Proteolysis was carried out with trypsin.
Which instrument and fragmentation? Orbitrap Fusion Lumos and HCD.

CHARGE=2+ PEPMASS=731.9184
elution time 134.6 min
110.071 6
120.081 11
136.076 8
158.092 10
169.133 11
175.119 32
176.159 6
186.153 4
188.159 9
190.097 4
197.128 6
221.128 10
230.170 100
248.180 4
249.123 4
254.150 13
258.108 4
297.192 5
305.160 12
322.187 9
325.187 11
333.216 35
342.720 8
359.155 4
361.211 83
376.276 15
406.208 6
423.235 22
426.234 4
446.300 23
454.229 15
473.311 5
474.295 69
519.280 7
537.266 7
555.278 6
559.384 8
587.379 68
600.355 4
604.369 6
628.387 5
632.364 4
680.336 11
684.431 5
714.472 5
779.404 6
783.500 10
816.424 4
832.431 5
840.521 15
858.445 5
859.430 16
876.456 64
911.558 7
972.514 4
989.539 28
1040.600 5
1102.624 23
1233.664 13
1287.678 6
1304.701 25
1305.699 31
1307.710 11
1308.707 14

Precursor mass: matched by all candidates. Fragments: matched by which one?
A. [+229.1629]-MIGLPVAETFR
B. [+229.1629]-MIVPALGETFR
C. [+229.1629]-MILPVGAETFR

Option C. b and y ions with a match: 10 for A, 9 for B and 16 for C.

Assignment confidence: very high
Peak assignments: imm(F) 120.081, y1-NH3 158.092, int. PV-CO 169.133, y1 175.119, int. PV 197.128, int. TF-CO 221.128, whole tag 230.170, int. TF 249.123, int. PVG 254.150, int. GAE 258.108, y2-NH3 305.160, y2 322.187, int. PVGA 325.187, a1 333.216, int. GAET 359.155, b1 361.211, y3-NH3 406.208, y3 423.235, a2 446.300, int. PVGAE 454.229, b2 474.295, int. PVGAET 555.278, a3 559.384, b3 587.379, y6 680.336, b4 684.431, y7 779.404, b5 783.500, b6 840.521, y8-H2O 858.445, y8-NH3 859.430, y8 876.456, b7 911.558, y9-NH3 972.514, y9 989.539, b8 1040.600, y10 1102.624